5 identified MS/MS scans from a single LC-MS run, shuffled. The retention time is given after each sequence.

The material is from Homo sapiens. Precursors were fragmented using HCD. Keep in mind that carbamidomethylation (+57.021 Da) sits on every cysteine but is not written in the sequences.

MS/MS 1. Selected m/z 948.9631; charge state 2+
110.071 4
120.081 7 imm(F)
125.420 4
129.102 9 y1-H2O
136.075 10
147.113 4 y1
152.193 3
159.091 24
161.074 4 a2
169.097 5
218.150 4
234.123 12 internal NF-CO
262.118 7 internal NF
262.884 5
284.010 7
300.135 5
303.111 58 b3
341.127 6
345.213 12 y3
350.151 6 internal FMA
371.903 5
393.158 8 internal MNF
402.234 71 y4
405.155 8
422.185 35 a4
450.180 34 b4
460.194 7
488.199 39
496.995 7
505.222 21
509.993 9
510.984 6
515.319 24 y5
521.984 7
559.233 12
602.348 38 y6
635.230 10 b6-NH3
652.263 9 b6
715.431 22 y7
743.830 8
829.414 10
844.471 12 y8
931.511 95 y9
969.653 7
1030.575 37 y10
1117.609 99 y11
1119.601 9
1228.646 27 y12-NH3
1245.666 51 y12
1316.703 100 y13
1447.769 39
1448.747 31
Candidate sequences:
1. GMNFMAQSVSELSLGPTK 0.99
tR = 49.5 min

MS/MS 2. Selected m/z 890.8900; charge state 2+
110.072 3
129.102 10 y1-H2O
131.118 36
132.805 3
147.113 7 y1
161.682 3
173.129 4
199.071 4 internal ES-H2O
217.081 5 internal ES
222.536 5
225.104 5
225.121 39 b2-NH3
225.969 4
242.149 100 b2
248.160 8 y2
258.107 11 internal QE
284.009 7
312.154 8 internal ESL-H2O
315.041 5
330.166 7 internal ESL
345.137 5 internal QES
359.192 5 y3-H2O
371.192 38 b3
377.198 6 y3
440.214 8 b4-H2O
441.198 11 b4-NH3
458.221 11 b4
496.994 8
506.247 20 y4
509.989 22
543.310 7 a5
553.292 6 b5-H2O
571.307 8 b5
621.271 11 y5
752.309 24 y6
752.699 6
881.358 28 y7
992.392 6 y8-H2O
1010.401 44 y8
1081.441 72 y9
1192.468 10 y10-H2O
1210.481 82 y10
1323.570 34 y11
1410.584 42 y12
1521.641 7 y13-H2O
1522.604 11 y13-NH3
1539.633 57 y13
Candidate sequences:
1. LQESLEAEEMDEETK 0.99
tR = 34.1 min

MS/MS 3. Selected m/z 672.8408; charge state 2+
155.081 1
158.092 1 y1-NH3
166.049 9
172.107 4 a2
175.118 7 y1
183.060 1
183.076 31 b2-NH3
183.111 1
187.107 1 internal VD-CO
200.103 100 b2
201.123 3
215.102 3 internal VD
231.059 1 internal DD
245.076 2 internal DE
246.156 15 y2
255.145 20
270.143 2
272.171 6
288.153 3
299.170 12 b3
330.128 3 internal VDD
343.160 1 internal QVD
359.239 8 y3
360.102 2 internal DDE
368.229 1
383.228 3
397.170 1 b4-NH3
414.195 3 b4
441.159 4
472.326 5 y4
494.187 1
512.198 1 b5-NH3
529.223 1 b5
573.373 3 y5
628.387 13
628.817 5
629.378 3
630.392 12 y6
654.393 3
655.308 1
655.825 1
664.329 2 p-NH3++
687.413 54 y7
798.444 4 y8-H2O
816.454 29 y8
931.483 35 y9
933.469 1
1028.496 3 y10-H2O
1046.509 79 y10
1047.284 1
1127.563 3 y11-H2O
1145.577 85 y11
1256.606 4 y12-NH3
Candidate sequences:
1. AQVDDEGGTLIAR 0.99
tR = 32.0 min

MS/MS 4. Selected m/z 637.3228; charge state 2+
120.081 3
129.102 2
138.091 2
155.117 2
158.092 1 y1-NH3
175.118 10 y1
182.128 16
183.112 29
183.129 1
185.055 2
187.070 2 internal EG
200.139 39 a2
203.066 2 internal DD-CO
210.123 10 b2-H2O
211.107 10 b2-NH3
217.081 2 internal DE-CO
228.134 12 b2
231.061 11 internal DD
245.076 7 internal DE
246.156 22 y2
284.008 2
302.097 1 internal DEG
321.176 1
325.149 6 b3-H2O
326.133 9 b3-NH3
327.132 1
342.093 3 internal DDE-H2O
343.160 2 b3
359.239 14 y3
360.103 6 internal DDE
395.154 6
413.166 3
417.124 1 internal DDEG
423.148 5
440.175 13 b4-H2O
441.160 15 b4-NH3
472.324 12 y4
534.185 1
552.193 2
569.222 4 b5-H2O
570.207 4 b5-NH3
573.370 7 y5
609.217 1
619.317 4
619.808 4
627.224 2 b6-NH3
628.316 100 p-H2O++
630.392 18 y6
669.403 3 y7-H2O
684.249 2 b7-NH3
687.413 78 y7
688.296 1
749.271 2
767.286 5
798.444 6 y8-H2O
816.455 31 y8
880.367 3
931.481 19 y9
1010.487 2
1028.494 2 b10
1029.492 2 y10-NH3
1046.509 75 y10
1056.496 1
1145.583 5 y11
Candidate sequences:
1. QVDDEGGTLIAR 0.99
tR = 31.3 min

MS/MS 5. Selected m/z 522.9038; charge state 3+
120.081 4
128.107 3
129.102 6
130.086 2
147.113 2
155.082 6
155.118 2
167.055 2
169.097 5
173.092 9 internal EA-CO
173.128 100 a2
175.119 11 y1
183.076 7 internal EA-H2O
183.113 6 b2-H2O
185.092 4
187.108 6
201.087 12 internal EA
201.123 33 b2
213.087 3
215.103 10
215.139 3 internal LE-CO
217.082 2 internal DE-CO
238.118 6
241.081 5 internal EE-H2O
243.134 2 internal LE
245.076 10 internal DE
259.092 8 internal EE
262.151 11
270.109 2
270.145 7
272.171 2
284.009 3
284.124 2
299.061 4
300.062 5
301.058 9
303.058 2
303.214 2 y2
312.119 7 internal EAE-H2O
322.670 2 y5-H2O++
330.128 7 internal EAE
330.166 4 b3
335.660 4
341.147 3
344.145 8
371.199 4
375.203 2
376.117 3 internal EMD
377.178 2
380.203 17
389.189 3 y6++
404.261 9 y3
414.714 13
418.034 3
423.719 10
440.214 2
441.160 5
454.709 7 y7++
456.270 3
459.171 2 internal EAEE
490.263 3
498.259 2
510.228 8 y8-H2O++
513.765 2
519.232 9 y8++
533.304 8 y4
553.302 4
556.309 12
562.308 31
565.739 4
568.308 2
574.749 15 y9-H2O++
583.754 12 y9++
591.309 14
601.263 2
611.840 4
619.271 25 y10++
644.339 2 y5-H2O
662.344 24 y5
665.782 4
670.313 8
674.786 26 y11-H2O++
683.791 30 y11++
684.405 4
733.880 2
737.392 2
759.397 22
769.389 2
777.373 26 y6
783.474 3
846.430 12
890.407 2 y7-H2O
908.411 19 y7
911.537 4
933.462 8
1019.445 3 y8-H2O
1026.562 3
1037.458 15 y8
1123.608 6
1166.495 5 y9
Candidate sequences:
1. SLEAEEMDEETKR 0.99
tR = 29.3 min